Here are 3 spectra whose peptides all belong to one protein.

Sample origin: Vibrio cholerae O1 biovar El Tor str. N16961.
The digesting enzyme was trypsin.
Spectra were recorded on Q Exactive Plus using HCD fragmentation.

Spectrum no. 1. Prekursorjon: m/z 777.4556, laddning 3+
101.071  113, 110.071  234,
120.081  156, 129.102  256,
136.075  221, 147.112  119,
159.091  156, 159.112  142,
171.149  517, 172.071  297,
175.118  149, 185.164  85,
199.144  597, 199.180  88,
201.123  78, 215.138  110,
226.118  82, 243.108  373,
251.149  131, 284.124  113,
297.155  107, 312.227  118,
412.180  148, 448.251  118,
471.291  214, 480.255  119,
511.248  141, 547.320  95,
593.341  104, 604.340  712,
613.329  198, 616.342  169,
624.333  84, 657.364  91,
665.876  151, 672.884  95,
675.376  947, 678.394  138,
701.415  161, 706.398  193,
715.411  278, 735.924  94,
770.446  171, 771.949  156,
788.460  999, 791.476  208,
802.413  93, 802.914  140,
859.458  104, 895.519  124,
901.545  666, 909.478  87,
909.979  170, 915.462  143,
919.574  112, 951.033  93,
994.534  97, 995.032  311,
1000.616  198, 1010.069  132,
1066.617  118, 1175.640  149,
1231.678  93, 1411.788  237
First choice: VVITQHLKPGEQVIIAGVSSVR
Reliability: firm, 99%
Labelled peaks:
101.071  113 imm. Q, 110.071  234 imm. H,
120.081  156 unassigned, 129.102  256 unassigned,
136.075  221 unassigned, 147.112  119 unassigned,
159.091  156 unassigned, 159.112  142 unassigned,
171.149  517 a_2, 172.071  297 unassigned,
175.118  149 y_1, 185.164  85 unassigned,
199.144  597 b_2, 199.180  88 unassigned,
201.123  78 unassigned, 215.138  110 int. IT,
226.118  82 unassigned, 243.108  373 unassigned,
251.149  131 int. HL, 284.124  113 int. PGE,
297.155  107 unassigned, 312.227  118 b_3,
412.180  148 int. PGEQ, 448.251  118 y_4,
471.291  214 unassigned, 480.255  119 int. ITQH,
511.248  141 int. PGEQV, 547.320  95 y_5,
593.341  104 unassigned, 604.340  712 y_6,
613.329  198 unassigned, 616.342  169 unassigned,
624.333  84 int. PGEQVI, 657.364  91 y_7-H2O,
665.876  151 b_12++, 672.884  95 unassigned,
675.376  947 y_7, 678.394  138 b_6,
701.415  161 unassigned, 706.398  193 y_14++,
715.411  278 b_13++, 735.924  94 unassigned,
770.446  171 y_15++, 771.949  156 b_14++,
788.460  999 y_8, 791.476  208 b_7,
802.413  93 unassigned, 802.914  140 unassigned,
859.458  104 unassigned, 895.519  124 y_17++,
901.545  666 y_9, 909.478  87 unassigned,
909.979  170 unassigned, 915.462  143 unassigned,
919.574  112 b_8, 951.033  93 y_18-NH3++,
994.534  97 unassigned, 995.032  311 unassigned,
1000.616  198 y_10, 1010.069  132 y_19++,
1066.617  118 y_20++, 1175.640  149 unassigned,
1231.678  93 unassigned, 1411.788  237 y_14

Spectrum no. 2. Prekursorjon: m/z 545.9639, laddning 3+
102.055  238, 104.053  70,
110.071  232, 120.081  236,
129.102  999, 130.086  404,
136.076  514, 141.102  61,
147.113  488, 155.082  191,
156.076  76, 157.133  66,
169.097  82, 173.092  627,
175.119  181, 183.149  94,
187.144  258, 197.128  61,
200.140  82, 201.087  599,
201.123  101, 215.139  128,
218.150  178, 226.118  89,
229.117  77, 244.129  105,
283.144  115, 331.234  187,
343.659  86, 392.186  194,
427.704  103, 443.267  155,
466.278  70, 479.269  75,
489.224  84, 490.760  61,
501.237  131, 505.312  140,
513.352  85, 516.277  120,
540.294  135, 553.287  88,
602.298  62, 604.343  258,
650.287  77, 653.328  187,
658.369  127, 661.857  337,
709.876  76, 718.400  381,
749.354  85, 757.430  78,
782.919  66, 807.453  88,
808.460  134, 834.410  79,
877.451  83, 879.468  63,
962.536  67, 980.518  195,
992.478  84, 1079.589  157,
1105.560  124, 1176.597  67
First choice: AELDKVTNRYDLAK
Reliability: firm, 99%
Labelled peaks:
102.055  238 imm. E, 104.053  70 unassigned,
110.071  232 unassigned, 120.081  236 unassigned,
129.102  999 y_1-H2O, 130.086  404 y_1-NH3,
136.076  514 imm. Y, 141.102  61 unassigned,
147.113  488 y_1, 155.082  191 unassigned,
156.076  76 unassigned, 157.133  66 unassigned,
169.097  82 unassigned, 173.092  627 a_2,
175.119  181 unassigned, 183.149  94 unassigned,
187.144  258 unassigned, 197.128  61 unassigned,
200.140  82 y_2-H2O, 201.087  599 b_2,
201.123  101 y_2-NH3, 215.139  128 unassigned,
218.150  178 y_2, 226.118  89 unassigned,
229.117  77 int. LD, 244.129  105 int. DK,
283.144  115 unassigned, 331.234  187 y_3,
343.659  86 unassigned, 392.186  194 unassigned,
427.704  103 unassigned, 443.267  155 unassigned,
466.278  70 unassigned, 479.269  75 y_12+++,
489.224  84 unassigned, 490.760  61 y_8++,
501.237  131 unassigned, 505.312  140 unassigned,
513.352  85 unassigned, 516.277  120 unassigned,
540.294  135 y_9++, 553.287  88 unassigned,
602.298  62 unassigned, 604.343  258 y_10++,
650.287  77 unassigned, 653.328  187 b_11++,
658.369  127 unassigned, 661.857  337 y_11++,
709.876  76 unassigned, 718.400  381 y_12++,
749.354  85 unassigned, 757.430  78 unassigned,
782.919  66 y_13++, 807.453  88 unassigned,
808.460  134 unassigned, 834.410  79 unassigned,
877.451  83 unassigned, 879.468  63 y_7,
962.536  67 unassigned, 980.518  195 y_8,
992.478  84 unassigned, 1079.589  157 y_9,
1105.560  124 unassigned, 1176.597  67 unassigned

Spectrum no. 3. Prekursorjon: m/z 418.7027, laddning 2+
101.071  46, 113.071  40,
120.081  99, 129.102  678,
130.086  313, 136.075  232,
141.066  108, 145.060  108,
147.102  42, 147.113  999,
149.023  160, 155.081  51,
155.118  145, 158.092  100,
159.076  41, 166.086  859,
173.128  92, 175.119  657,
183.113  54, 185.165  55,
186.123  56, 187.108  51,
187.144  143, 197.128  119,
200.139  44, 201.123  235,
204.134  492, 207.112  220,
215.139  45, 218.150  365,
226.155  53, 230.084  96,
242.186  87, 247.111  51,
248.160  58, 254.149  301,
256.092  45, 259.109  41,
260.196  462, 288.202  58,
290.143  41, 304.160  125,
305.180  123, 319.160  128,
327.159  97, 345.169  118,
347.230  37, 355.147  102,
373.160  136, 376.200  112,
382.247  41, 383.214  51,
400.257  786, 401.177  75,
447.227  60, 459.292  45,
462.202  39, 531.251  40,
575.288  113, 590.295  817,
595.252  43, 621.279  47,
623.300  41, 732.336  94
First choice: VM(+15.99)PGMSAK
Reliability: firm, 98%
Labelled peaks:
101.071  46 unassigned, 113.071  40 unassigned,
120.081  99 unassigned, 129.102  678 y_1-H2O,
130.086  313 y_1-NH3, 136.075  232 unassigned,
141.066  108 unassigned, 145.060  108 unassigned,
147.102  42 unassigned, 147.113  999 y_1,
149.023  160 unassigned, 155.081  51 unassigned,
155.118  145 unassigned, 158.092  100 unassigned,
159.076  41 unassigned, 166.086  859 unassigned,
173.128  92 unassigned, 175.119  657 unassigned,
183.113  54 b_2-CH4SO, 185.165  55 unassigned,
186.123  56 unassigned, 187.108  51 unassigned,
187.144  143 unassigned, 197.128  119 unassigned,
200.139  44 y_2-H2O, 201.123  235 y_2-NH3,
204.134  492 unassigned, 207.112  220 unassigned,
215.139  45 unassigned, 218.150  365 y_2,
226.155  53 unassigned, 230.084  96 unassigned,
242.186  87 unassigned, 247.111  51 b_2,
248.160  58 unassigned, 254.149  301 unassigned,
256.092  45 unassigned, 259.109  41 unassigned,
260.196  462 unassigned, 288.202  58 unassigned,
290.143  41 unassigned, 304.160  125 unassigned,
305.180  123 y_3, 319.160  128 unassigned,
327.159  97 unassigned, 345.169  118 unassigned,
347.230  37 unassigned, 355.147  102 unassigned,
373.160  136 unassigned, 376.200  112 unassigned,
382.247  41 unassigned, 383.214  51 unassigned,
400.257  786 unassigned, 401.177  75 unassigned,
447.227  60 unassigned, 459.292  45 unassigned,
462.202  39 unassigned, 531.251  40 unassigned,
575.288  113 unassigned, 590.295  817 y_6,
595.252  43 unassigned, 621.279  47 unassigned,
623.300  41 unassigned, 732.336  94 unassigned

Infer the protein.
Periplasmic linker protein, putative (VC_1756, Q9KR86).

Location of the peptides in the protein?
AELDKVTNRYDLAK (139-152), VMPGMSAK (265-272), VVITQHLKPGEQVIIAGVSSVR (328-349).

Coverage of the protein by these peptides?
12% of the sequence (44 out of 364 residues).